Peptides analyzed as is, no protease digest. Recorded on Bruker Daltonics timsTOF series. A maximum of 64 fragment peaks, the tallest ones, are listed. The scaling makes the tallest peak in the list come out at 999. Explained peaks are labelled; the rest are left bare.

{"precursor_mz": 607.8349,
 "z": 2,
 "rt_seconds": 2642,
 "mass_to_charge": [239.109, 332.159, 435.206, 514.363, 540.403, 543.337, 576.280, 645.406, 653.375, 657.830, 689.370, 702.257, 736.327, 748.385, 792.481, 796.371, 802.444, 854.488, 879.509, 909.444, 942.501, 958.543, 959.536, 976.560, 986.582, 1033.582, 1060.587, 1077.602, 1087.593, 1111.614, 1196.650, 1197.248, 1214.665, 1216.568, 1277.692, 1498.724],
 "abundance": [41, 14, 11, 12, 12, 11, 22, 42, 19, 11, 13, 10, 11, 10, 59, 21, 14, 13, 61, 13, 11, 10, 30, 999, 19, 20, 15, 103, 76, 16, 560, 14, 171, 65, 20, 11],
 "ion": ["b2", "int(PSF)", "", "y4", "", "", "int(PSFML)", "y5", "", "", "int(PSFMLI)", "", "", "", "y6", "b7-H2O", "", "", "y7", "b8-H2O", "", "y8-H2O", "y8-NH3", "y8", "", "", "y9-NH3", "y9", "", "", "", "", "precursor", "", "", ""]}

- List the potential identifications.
  1. HTPSFMLILR - almost certain, 99%

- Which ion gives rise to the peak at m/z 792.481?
  mz=792.481; ion=y6; description=the last 6 residues (FMLILR), charge 1+